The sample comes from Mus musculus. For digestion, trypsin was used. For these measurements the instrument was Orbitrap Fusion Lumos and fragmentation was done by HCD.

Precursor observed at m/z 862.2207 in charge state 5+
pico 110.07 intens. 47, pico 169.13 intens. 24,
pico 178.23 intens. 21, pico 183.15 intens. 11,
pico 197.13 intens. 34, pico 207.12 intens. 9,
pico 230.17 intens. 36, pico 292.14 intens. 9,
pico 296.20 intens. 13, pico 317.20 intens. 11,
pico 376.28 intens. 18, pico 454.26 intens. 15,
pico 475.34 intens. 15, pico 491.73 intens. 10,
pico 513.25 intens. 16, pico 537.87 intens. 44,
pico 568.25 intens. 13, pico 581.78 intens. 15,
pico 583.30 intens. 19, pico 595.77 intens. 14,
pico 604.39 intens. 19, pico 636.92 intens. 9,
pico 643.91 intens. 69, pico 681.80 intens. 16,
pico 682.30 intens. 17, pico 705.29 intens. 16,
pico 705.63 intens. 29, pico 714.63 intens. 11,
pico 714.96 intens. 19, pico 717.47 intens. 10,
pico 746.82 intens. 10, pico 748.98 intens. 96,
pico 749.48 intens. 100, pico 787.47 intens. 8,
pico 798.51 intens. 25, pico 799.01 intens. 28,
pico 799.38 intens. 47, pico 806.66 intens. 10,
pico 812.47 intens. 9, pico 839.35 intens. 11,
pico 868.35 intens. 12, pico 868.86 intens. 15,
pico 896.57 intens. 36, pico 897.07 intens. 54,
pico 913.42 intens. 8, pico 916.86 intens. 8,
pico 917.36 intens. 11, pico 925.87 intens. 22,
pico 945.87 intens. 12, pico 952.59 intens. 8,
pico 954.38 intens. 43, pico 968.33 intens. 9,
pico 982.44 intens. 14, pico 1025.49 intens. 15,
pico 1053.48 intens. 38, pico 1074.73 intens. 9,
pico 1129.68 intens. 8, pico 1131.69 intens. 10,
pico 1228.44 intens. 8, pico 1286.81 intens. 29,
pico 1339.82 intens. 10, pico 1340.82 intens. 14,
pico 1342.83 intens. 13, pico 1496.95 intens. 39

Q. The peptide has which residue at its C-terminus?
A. Lysine, K.

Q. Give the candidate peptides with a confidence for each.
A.
1. (tmt)-SHETDGGS(ph)AHGDEEDDGPHFEPVVPLPDK(tmt)IEVK(tmt): 0.98

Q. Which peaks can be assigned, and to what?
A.
376.28 y1
475.34 y2
604.39 y3
717.47 y4
1074.73 y5
537.87 y5++
1286.81 y7
643.91 y7++
1496.95 y9
748.98 y9++
798.51 y10++
896.57 y12++
317.20 b1
454.26 b2
583.30 b3
799.38 b5
913.42 b7
982.44 b8-H3PO4
491.73 b8-H3PO4++
1053.48 b9-H3PO4
595.77 b10-H3PO4++
681.80 b12-H3PO4++
868.35 b15-H3PO4++
925.87 b16-H3PO4++
954.38 b17-H3PO4++
169.13 internal-PV-CO
197.13 internal-PV
292.14 internal-GPH
296.20 internal-PVV
812.47 internal-PDK(tmt)IE
110.07 imm H
230.17 tag ion
682.30 b12-H3PO4++ isotope
749.48 y9++ isotope
799.01 y10++ isotope
868.86 b15-H3PO4++ isotope
897.07 y12++ isotope

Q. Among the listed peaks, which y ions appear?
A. y1, y2, y3, y4, y5, y7, y9, y10 and y12.